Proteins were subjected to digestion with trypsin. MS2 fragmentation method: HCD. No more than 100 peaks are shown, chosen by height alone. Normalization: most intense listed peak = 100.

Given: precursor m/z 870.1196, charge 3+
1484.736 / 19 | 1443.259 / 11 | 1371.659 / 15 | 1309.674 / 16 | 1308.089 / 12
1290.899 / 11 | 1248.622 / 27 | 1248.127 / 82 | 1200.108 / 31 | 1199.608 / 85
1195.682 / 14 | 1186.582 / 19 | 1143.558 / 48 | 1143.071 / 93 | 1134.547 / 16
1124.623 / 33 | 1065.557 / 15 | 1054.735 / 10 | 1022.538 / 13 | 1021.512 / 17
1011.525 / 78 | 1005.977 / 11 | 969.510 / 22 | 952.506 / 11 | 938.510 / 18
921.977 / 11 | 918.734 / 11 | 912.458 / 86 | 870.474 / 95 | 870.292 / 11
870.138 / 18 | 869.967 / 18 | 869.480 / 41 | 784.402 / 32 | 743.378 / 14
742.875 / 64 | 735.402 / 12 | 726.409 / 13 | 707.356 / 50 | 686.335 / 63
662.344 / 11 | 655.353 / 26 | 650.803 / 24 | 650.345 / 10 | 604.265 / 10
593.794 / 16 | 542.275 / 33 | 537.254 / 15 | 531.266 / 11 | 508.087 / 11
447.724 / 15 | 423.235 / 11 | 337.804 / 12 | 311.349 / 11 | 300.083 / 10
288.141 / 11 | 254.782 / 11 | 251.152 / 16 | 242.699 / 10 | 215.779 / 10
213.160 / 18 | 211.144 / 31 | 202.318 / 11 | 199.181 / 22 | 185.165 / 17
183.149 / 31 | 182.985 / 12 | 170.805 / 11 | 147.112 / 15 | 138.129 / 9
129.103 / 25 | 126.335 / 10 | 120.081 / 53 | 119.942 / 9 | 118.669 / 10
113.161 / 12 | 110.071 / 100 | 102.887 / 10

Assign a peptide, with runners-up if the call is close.
IPLSEMTREEINALVQELGFYR
Confidence: 99%

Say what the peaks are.
120.081 = immonium F; 183.149 = a(2); 185.165 = int(LV-CO); 211.144 = b(2); 213.160 = int(LV); 447.724 = y(7)-H2O++; 542.275 = y(4); 593.794 = b(10)++; 650.345 = b(11)++; 655.353 = y(5); 707.356 = b(12)++; 742.875 = b(13)++; 743.378 = b(13)++ isotope; 784.402 = y(6); 912.458 = y(7); 969.510 = y(16)++; 1011.525 = y(8); 1124.623 = y(9); 1134.547 = y(19)-NH3++; 1143.071 = y(19)++; 1186.582 = b(10); 1199.608 = y(20)++; 1200.108 = y(20)++ isotope; 1248.127 = y(21)++; 1248.622 = y(21)++ isotope; 1309.674 = y(11); 1484.736 = b(13)

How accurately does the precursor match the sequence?
Using the theoretical m/z of 870.1195, one obtains an error of +0.1 ppm.

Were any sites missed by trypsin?
The peptide has 1, after R8.